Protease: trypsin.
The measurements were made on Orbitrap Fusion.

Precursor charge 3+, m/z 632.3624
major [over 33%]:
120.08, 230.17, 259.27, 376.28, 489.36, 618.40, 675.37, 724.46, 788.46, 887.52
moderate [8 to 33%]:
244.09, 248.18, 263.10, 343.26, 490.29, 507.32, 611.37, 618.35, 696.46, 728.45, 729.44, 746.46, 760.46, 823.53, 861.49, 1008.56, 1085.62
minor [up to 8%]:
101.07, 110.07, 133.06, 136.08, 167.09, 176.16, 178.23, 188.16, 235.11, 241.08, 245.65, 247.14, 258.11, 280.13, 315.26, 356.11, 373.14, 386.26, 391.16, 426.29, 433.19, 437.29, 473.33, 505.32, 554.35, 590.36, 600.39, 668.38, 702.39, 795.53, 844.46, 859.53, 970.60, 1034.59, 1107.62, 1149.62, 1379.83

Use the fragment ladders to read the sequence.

The uncharged mass of the precursor at m/z 632.3624 (3+) is 1894.065 Da.

y fragments, read from the C-terminus, starting with one water and one proton (19.018):
y1 376.28: +357.26 = K(+229.16)
y2 489.36: +113.08 = L/I
y3 618.40: +129.04 = E
y4 746.46: +128.06 = Q
y5 861.49: +115.03 = D
y6 1008.56: +147.07 = F
y7 1107.62: +99.06 = V
Interval from the last y ion to the full peptide (MH+): 787.45 = a gap, left open

In the b series, reading runs from the N-terminus and begins at a proton (1.007):
b1 343.26: +342.25 = L/I with the terminal +229.16
b2 490.29: +147.03 = M(+15.99)
b3 618.35: +128.06 = Q
b4 675.37: +57.02 = G
b5 788.46: +113.09 = L/I
b6 887.52: +99.06 = V
b7 1034.59: +147.07 = F
b8 1149.62: +115.03 = D

For the matched peptide, (tmt)-LM(ox)QGLVFDQELK(tmt), the calculated mass is 1894.064 Da. These steps cannot tell L from I.

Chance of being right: 99%
Peak assignments: 675.37 (b_4), 788.46 (b_5), 376.28 (y_1), 489.36 (y_2), 887.52 (b_6), 120.08 (immonium F), 230.17 (cleaved tag), 724.46 (b_5-CH4SO), 618.40 (y_3), 760.46 (a_5), 823.53 (b_6-CH4SO), 611.37 (b_4-CH4SO), 729.44 (y_4-NH3), 618.35 (b_3), 861.49 (y_5), 746.46 (y_4), 490.29 (b_2), 1008.56 (y_6), 343.26 (b_1), 1085.62 (b_8-CH4SO), 728.45 (y_4-H2O), 244.09 (int(DQ)), 263.10 (int(FD)), 859.53 (a_6), 600.39 (y_3-H2O), 315.26 (a_1), 1149.62 (b_8), 101.07 (immonium Q), 1034.59 (b_7), 590.36 (a_3), 554.35 (b_3-CH4SO), 235.11 (int(FD-CO)), 970.60 (b_7-CH4SO), 373.14 (int(DQE)), 258.11 (int(QE)), 391.16 (int(FDQ)), 1107.62 (y_7), 426.29 (b_2-CH4SO), 247.14 (int(VF)), 844.46 (y_5-NH3)